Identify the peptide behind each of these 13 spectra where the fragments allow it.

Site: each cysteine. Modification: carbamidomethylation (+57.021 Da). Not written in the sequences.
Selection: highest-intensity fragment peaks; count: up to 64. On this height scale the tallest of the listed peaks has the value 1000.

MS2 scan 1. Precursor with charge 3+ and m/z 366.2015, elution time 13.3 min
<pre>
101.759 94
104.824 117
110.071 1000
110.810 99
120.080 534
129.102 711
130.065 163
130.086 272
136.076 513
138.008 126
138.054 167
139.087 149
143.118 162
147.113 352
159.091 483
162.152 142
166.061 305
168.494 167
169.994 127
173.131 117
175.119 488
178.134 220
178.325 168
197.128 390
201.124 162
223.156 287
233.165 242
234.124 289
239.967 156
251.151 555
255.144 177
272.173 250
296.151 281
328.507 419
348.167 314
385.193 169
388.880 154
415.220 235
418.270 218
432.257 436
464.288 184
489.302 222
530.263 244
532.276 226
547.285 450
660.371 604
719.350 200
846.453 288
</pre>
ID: LHWIDREK
Probability: 99%
Elemental formula: C50H77N15O13
Explained intensity: 46%
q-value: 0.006
Observed mass: 1095.583 Da
Peak labels: 110.071 [Imm-H]; 129.102 [y1-18]; 130.086 [y1-17]; 147.113 [y1]; 159.091 [Imm-W]; 223.156 [a2]; 251.151 [b2]; 328.507 [y7^3+]; 415.220 [y6-17^2+]; 432.257 [y3]; 530.263 [y4-17]; 547.285 [y4]; 660.371 [y5]; 846.453 [y6]

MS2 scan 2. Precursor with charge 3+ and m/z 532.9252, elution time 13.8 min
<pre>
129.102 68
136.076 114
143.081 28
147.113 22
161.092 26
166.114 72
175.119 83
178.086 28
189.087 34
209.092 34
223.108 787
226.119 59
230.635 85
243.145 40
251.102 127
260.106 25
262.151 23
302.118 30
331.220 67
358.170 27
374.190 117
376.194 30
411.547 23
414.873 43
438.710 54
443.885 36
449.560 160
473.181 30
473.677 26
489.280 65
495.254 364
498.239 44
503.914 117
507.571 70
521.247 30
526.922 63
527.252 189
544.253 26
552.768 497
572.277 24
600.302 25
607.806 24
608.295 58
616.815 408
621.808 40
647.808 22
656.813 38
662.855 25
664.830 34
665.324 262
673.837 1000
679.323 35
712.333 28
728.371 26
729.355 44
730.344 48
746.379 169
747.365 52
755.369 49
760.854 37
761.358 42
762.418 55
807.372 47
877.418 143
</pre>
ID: SYNKDLESAEERR
Probability: 99%
Elemental formula: C65H105N21O26
Explained intensity: 75%
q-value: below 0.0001
Observed mass: 1595.754 Da
Peak labels: 136.076 [Imm-Y]; 166.114 [y2^2+]; 175.119 [y1]; 223.108 [a2]; 230.635 [y3^2+]; 243.145 [NK internal]; 251.102 [b2]; 331.220 [y2]; 358.170 [NKD internal]; 374.190 [y6^2+]; 411.547 [y10^3+]; 438.710 [y7^2+]; 449.560 [y11^3+]; 495.254 [y8^2+]; 503.914 [y12^3+]; 526.922 [prec-18^3+]; 527.252 [prec-17^3+]; 544.253 [y9-17^2+]; 552.768 [y9^2+]; 572.277 [y4-17]; 607.806 [y10-18^2+]; 616.815 [y10^2+]; 664.830 [y11-18^2+]; 665.324 [y11-17^2+]; 673.837 [y11^2+]; 730.344 [y6-17]; 755.369 [y12^2+]

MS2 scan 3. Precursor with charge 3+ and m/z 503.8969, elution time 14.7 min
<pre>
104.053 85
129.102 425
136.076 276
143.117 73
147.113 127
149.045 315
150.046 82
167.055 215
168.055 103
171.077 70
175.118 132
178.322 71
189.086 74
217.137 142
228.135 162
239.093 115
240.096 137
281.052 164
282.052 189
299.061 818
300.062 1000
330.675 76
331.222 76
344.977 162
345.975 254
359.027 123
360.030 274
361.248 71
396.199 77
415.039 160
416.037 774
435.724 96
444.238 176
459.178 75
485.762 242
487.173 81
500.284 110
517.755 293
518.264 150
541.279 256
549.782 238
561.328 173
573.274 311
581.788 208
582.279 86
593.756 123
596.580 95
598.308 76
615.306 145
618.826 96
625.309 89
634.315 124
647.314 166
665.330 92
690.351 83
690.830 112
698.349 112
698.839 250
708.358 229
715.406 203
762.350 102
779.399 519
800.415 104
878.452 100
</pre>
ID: ESMQM(ox)QVEAERR
Probability: 90%
Elemental formula: C58H100N20O23S2
Explained intensity: 16%
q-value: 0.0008
Observed mass: 1508.669 Da
Peak labels: 104.053 [Imm-M]; 175.118 [y1]; 189.086 [a2]; 330.675 [y5^2+]; 331.222 [y2]; 435.724 [y7-17^2+]; 444.238 [y7^2+]; 517.755 [y8^2+]; 573.274 [y9-17^2+]; 581.788 [y9^2+]; 615.306 [y10-64^2+]; 647.314 [y10^2+]; 690.830 [y11^2+]

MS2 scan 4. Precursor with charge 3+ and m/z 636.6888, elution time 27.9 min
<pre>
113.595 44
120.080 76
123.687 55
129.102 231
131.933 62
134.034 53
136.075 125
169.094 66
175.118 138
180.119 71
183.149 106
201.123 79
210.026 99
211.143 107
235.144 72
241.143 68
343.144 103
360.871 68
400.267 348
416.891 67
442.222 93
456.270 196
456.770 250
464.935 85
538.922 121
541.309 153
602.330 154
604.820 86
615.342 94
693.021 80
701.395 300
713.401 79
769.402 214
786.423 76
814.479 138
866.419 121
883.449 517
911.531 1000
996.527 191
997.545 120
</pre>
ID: no confident match
Observed mass: 1907.045 Da

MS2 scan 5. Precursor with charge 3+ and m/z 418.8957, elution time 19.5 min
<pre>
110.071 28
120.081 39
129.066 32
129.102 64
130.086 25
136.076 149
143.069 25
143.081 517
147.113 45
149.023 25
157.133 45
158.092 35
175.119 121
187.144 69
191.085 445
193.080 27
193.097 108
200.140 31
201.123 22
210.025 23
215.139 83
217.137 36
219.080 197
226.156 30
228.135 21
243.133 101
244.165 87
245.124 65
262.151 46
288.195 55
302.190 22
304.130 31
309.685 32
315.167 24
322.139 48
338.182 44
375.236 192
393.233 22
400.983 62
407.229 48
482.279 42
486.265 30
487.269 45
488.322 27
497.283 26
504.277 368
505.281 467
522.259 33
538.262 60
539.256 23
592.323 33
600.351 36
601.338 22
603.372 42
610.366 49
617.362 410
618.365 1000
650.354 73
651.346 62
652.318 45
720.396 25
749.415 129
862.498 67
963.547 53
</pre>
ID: none found
Observed mass: 1253.665 Da

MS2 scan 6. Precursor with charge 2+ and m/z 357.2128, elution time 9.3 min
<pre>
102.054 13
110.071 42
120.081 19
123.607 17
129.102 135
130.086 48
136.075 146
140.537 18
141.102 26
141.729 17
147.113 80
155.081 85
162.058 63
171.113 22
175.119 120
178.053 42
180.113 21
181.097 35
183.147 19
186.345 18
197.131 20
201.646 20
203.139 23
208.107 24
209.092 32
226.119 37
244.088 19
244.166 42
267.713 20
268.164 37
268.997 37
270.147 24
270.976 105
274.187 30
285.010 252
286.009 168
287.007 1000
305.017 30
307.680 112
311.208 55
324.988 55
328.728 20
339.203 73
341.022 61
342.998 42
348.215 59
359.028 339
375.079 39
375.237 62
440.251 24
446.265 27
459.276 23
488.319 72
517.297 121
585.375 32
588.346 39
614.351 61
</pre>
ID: VPAGLEK
Probability: 40%
Also possible: something unlisted (prob. 60%)
Observed mass: 712.411 Da
Peak labels: 102.054 [Imm-E]; 129.102 [y1-18]; 130.086 [y1-17]; 147.113 [y1]; 197.131 [b2]; 268.164 [b3]; 307.680 [y6^2+]; 446.265 [y4]; 517.297 [y5]; 614.351 [y6]

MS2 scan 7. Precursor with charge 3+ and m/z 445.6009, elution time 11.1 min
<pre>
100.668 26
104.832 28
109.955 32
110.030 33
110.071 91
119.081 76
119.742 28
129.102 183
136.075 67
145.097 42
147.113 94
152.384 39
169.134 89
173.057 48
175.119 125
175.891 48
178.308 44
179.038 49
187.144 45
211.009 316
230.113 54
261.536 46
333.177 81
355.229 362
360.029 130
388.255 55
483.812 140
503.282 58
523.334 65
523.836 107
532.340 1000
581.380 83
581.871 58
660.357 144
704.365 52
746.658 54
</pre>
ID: GDVPTKRPPVLR
Probability: 90%
Elemental formula: C59H103N19O16
Explained intensity: 51%
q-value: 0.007
Observed mass: 1333.781 Da
Peak labels: 173.057 [b2]; 175.119 [y1]; 355.229 [y9^3+]; 388.255 [y10^3+]; 483.812 [y8^2+]; 523.334 [y9-18^2+]; 523.836 [y9-17^2+]; 532.340 [y9^2+]; 581.380 [y5]; 581.871 [y10^2+]

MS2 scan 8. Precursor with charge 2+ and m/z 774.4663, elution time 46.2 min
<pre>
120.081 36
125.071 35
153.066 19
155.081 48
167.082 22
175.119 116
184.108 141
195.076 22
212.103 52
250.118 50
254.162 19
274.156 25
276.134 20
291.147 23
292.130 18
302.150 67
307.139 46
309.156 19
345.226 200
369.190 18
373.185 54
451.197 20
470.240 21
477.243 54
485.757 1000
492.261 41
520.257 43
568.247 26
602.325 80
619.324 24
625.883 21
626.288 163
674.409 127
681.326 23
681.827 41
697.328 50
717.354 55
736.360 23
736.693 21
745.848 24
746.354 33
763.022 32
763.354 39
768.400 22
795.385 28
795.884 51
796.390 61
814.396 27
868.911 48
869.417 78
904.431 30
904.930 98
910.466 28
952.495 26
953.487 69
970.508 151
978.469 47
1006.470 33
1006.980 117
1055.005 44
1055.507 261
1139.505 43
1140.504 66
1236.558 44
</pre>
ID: SIPPGLVNGLALQLR
Probability: 45%
Also possible: something unlisted (prob. 55%)
Observed mass: 1546.918 Da
Peak labels: 175.119 [y1]; 625.883 [y12^2+]; 674.409 [y13^2+]

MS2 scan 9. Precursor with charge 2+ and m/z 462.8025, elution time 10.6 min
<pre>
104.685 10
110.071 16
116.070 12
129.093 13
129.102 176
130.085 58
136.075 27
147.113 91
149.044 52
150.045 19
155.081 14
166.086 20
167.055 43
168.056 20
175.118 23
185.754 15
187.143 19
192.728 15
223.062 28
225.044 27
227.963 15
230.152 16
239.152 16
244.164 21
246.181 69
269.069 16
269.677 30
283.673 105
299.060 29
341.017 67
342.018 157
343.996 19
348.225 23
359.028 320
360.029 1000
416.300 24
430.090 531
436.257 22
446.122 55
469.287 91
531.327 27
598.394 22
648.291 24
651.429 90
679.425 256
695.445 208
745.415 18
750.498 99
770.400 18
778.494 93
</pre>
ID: VRGGVPLVK
Probability: 40%
Also possible: KTLAKHVK (prob. 20%); something unlisted (prob. 40%)
Observed mass: 923.590 Da
Peak labels, taking the likeliest candidate: 129.102 [y1-18]; 130.085 [y1-17]; 147.113 [y1]; 239.152 [b2-17]; 246.181 [y2]; 283.673 [b6^2+]; 469.287 [b5]; 651.429 [a7]; 679.425 [b7]; 750.498 [a8]; 778.494 [b8]

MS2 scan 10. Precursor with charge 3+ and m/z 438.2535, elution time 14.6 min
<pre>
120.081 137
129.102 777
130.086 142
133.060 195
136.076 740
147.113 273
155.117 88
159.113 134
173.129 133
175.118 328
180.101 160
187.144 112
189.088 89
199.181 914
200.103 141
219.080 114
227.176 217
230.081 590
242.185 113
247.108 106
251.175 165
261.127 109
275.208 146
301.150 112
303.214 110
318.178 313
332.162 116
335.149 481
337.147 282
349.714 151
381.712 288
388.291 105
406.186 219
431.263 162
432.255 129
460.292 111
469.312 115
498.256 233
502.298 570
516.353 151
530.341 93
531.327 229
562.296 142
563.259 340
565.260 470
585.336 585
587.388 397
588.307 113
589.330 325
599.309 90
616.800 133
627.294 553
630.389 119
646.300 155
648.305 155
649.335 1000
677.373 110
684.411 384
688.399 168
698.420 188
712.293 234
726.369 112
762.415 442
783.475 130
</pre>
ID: no confident match
Observed mass: 1311.739 Da

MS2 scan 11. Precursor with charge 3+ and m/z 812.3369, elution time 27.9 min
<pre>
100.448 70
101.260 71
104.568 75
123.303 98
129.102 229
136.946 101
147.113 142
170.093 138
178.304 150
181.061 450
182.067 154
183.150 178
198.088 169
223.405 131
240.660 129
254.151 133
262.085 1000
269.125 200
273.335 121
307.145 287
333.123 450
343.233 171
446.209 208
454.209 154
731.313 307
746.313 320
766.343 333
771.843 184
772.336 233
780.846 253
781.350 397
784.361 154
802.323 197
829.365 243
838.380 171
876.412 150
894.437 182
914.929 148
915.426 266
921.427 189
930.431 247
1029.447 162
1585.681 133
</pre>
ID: unidentified
Observed mass: 2433.989 Da

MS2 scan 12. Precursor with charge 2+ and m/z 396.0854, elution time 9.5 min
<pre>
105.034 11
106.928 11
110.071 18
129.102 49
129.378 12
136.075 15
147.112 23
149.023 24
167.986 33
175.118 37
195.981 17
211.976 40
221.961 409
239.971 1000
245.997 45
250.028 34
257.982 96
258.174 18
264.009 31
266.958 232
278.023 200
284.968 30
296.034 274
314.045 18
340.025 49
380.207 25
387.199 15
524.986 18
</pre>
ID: none found
Observed mass: 790.156 Da

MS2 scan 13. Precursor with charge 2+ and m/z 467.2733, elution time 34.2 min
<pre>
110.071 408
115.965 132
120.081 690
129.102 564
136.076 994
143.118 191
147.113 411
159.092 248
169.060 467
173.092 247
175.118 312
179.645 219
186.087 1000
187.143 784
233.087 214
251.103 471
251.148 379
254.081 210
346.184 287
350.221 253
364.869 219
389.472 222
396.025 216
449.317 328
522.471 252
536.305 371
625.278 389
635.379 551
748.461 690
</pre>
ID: GQLVEFLK
Probability: 85%
Also possible: something unlisted (prob. 15%)
Elemental formula: C44H72N10O12
Explained intensity: 40%
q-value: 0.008
Observed mass: 932.532 Da
Peak labels: 120.081 [Imm-F]; 129.102 [y1-18]; 147.113 [y1]; 169.060 [b2-17]; 186.087 [b2]; 536.305 [y4]; 635.379 [y5]; 748.461 [y6]

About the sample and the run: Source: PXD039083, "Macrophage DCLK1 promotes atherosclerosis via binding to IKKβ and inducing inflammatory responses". Sample organism: Homo sapiens. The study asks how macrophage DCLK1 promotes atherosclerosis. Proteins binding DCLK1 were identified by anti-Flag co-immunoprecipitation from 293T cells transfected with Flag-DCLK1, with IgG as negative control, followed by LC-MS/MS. Conditions of this sample: strain: HEK293T; material: cell lysate immunoprecipitate; genotype: Flag-DCLK1 overexpression; extract: co-immunoprecipitation. The proteins had been digested by trypsin. Mass spectrometer: Q Exactive Plus. Fragmentation method: HCD.